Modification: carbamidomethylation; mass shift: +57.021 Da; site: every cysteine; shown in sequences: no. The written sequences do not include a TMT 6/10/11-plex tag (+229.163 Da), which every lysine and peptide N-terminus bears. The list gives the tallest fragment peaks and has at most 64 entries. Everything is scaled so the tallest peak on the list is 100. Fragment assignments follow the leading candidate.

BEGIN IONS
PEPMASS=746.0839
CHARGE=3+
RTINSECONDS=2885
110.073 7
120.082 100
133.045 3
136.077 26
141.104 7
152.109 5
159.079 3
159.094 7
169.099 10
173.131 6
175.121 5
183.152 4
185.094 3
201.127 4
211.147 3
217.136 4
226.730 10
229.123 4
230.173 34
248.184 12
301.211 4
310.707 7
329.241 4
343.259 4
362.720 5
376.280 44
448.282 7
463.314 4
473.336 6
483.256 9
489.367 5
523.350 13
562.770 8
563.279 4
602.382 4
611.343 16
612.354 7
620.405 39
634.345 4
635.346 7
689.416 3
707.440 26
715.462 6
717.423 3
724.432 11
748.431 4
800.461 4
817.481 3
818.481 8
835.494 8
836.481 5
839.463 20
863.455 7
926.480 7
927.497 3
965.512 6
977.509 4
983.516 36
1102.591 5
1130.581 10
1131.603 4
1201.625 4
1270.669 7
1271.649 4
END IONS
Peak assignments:
ion	m/z
y1 +K	376.280
y2 +F	523.350
y3 +P	620.405
y3(2+)	310.707
y4 +S	707.440
y5 +Q	835.494
b1 +A	301.211
b2 +F	448.282
b3 +Y	611.343
b4 +L	724.432
b5 +D	839.463
b7 +SG	983.516
b8 +F	1130.581
b9 +A	1201.625
y5-H2O	817.481
y5-NH3	818.481
b7-H2O	965.512
a8	1102.591
int. AS	159.079
int. SL-CO	173.131
int. SP	185.094
int. SL	201.127
int. LD	229.123
F immonium	120.082
Y immonium	136.077
whole tag	230.173
b3 iso1	612.354
b8 iso1	1131.603
Shortlist:
1) AFYLDSGFASLQSPFK - 0.99
Mods: only the fixed ones; Theoretical neutral mass: 2235.1982 Da; Error: +14.2 ppm; Intensity explained: 70%; Cleavages seen: 13 of 15; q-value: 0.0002; Observed mass: 2235.230 Da

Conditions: This sample is of Arabidopsis thaliana origin. Sample details: material: whole seedlings. The proteins underwent trypsin digestion. For these measurements the instrument was Q Exactive and fragmentation was done by HCD.